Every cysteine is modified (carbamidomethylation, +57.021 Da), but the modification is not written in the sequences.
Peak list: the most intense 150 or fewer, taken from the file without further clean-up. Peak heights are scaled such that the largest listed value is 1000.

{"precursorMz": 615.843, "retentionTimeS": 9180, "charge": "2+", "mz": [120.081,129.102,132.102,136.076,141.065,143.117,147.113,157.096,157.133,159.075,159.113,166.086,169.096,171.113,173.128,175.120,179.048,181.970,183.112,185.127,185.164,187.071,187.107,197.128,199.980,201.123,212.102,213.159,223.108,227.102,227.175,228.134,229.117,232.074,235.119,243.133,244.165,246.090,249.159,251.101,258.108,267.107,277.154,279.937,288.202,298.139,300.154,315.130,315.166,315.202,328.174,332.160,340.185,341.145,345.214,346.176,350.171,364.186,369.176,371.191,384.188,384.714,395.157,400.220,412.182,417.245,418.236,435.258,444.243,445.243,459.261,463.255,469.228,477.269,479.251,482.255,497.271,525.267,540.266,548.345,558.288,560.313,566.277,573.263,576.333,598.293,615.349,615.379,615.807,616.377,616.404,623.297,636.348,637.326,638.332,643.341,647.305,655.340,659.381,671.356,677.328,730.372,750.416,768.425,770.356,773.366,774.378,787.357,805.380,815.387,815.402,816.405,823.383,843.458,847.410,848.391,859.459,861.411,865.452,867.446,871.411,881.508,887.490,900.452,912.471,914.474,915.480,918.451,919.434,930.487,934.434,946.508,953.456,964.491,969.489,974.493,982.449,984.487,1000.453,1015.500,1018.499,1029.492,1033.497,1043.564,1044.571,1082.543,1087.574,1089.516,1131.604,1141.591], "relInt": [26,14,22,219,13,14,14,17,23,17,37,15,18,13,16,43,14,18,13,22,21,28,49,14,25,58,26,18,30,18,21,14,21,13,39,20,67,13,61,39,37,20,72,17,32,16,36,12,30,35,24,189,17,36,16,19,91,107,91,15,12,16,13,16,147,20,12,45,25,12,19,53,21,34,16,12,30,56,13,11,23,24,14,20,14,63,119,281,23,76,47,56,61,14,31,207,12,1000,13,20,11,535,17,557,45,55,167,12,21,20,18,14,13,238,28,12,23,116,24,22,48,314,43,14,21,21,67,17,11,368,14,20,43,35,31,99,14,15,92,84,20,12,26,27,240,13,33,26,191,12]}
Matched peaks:
129.102	y_1-H2O
136.076	imm. Y
147.113	y_1
159.113	a_2
169.096	b_2-H2O
187.107	b_2
212.102	PN internal
223.108	SY-CO internal
227.175	LL internal
244.165	y_2
249.159	YL-CO internal
251.101	SY internal
277.154	YL internal
298.139	EAP internal
315.130	NEA internal
315.202	y_3
328.174	y_6^2
332.160	b_3-H2O
341.145	PNE internal
346.176	SYL-H2O internal
350.171	b_3
364.186	SYL internal
384.714	y_7^2
412.182	PNEA internal
435.258	a_4
444.243	y_4
445.243	y_4 iso1
463.255	b_4
477.269	SYLL internal
548.345	a_5
558.288	y_5
576.333	b_5
637.326	y_6-H2O
655.340	y_6
750.416	y_7-H2O
768.425	y_7
881.508	y_8
1044.571	y_9
1131.604	y_10
Candidate: VSYLLPNEAPK
Probability correct: 0.99
Other contenders: nothing close
Mods: none | Elemental formula: C57H91N13O17 | Monoisotopic mass: 1229.6656 Da | Matched intensity: 45% | Bonds covered: 10 of 10 | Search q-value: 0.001 | Observed mass: 1229.671 Da | Order not fixed by the main ion series: none

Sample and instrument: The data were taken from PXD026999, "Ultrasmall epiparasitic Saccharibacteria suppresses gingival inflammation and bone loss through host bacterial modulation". The biological source of the sample is Schaalia odontolytica. The proteins were cleaved with trypsin. Instrument for these spectra: Orbitrap Fusion.